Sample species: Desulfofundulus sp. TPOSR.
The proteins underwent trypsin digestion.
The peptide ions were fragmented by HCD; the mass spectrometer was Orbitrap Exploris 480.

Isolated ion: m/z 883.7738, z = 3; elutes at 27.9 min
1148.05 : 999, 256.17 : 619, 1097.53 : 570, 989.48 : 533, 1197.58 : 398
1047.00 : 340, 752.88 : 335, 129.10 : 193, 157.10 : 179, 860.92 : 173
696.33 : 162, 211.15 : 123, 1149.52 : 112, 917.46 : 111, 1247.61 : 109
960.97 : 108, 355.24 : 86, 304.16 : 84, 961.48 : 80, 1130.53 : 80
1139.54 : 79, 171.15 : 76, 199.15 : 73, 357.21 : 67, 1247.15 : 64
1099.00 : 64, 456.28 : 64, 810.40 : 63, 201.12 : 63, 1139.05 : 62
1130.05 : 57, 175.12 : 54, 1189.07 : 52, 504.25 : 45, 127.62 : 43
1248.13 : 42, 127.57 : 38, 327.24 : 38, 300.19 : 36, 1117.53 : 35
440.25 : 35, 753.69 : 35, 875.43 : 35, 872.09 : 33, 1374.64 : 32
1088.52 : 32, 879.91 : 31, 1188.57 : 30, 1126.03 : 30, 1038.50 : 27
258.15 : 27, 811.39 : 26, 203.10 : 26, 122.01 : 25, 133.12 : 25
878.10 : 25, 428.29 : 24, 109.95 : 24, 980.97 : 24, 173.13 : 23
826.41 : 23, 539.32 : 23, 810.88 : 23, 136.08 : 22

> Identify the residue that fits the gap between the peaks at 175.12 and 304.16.
They sit 129.04 apart, and that matches glutamate (E) (residue mass 129.04).

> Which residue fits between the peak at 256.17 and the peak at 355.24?
Spacing 99.07 -> valine (V), residue mass 99.07.

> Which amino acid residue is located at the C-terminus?
Arginine, R.

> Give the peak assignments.
175.12 y(1) +R | 304.16 y(2) +E | 504.25 y(4) +AE | 696.33 y(11)++ | 752.88 y(12)++ +I | 810.40 y(13)++ +D | 860.92 y(14)++ +T | 917.46 y(15)++ +I | 960.97 y(16)++ +S | 989.48 y(17)++ +G | 1047.00 y(18)++ +D | 1097.53 y(19)++ +T | 1148.05 y(20)++ +T | 1197.58 y(21)++ +V | 157.10 b(2) +GV | 256.17 b(3) +V | 355.24 b(4) +V | 456.28 b(5) +T | 1374.64 y(11)-NH3 | 980.97 y(17)-NH3++ | 1038.50 y(18)-NH3++ | 1088.52 y(19)-H2O++ | 1139.05 y(20)-H2O++ | 1139.54 y(20)-NH3++ | 1188.57 y(21)-H2O++ | 1189.07 y(21)-NH3++ | 539.32 b(6)-H2O | 129.10 a(2) | 327.24 a(4) | 428.29 a(5) | 878.10 prec-NH3+++ | 171.15 internal-VV-CO | 173.13 internal-VT-CO | 199.15 internal-VV | 201.12 internal-VT | 203.10 internal-TT | 211.15 internal-IP | 258.15 internal-GSI | 300.19 internal-VVT | 136.08 imm Y

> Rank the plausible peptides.
GVVVTTDGSITDIPRENYVEAEER
P(correct): 99%

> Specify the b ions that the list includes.
b2, b3, b4 and b5.

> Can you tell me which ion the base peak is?
The peak at m/z 1148.05 is the ion y(20)++, which here means the last 20 residues (TTDGSITDIPRENYVEAEER), charge 2+.